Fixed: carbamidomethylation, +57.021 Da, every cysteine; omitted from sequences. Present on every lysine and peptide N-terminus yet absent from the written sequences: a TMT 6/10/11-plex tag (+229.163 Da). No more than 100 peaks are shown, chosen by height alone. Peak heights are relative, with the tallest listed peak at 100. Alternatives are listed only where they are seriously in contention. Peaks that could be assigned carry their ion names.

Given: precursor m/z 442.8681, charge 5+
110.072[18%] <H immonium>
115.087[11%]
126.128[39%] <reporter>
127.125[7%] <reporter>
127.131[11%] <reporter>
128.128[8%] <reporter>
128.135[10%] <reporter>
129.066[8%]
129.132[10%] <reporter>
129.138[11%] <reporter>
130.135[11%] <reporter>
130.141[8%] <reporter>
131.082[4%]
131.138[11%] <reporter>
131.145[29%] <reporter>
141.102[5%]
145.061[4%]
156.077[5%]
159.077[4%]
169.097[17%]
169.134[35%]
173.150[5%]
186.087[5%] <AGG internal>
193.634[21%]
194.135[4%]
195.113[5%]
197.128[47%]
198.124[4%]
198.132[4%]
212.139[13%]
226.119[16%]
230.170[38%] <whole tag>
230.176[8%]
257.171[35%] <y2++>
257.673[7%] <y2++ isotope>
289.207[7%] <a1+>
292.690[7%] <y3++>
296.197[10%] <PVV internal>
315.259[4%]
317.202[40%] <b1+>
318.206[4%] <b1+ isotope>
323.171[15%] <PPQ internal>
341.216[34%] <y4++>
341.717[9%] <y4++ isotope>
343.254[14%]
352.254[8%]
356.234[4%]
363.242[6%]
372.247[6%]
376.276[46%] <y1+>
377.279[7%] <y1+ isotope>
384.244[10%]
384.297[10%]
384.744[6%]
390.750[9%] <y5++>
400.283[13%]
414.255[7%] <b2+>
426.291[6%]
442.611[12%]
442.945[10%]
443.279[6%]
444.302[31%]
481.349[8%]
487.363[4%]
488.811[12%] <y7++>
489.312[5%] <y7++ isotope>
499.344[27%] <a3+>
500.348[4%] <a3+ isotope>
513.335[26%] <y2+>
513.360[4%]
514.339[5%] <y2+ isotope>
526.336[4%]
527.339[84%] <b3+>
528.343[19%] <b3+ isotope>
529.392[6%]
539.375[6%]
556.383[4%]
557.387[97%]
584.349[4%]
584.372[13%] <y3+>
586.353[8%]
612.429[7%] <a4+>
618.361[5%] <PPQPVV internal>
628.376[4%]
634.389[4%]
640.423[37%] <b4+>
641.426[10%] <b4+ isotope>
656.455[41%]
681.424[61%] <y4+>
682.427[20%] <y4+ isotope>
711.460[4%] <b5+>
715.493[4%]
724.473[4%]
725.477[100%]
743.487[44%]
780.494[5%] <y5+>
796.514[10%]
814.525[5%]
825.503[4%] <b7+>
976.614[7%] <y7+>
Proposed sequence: SPLLAGGSPPQPVVPAHK [99%]
Molecular formula: C96[13C]8H170N24[15N]2O26
Precursor error: +2.4 ppm
Share of listed intensity explained: 53%
Bond coverage: 12 of 17
Neutral mass: 2209.304 Da

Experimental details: organism=Homo sapiens. Sample conditions: run type: fraction series; material: cells; fraction: 7. Digestion was done with trypsin. The fragmentation method was HCD, and the measurements were made on Q Exactive HF.